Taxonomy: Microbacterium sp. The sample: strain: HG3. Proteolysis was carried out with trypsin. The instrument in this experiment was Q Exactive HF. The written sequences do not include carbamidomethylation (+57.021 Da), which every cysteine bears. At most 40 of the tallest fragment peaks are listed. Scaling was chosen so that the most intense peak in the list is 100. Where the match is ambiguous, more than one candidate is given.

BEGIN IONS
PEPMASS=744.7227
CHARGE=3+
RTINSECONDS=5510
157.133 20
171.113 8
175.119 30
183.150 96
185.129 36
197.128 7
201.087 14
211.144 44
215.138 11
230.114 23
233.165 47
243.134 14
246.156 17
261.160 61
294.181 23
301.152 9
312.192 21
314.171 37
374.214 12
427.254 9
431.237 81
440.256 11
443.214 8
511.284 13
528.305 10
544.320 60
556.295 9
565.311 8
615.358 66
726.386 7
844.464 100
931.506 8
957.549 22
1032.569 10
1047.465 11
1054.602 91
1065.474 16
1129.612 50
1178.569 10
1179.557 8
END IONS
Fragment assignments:
  844.464 y8
  183.150 internal LP-CO
  1054.602 y10
  431.237 y4
  615.358 y6
  544.320 y5
  211.144 internal LP
  314.171 b3
  185.129 b2
  175.119 y1
  230.114 internal TQ
  294.181 internal PIT-H2O
  957.549 y9
  312.192 internal PIT
  157.133 a2
  246.156 y2
  1065.474 b10
  243.134 internal EL
  201.087 internal AE
  511.284 internal PITQA
  374.214 y3
  1047.465 b10-H2O
  215.138 internal IT
  1178.569 b11
  528.305 a5
  301.152 internal TQA
  427.254 b4
  556.295 b5
  171.113 internal GL
  443.214 internal AELE
  726.386 y7-NH3
  197.128 internal IT-H2O
Putative peptide: LAELESYDSGLPITQALGQAR
Probability: 0.99
Not ruled out: nothing close
Calculated mass: 2231.1434 Da
Precursor error: +1.3 ppm
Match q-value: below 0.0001
From protein: 5-carboxymethyl-2-hydroxymuconate semialdehyde dehydrogenase (hpaE, A0AAJ6ASF2)
Position in protein: 95-115
Observed mass: 2231.146 Da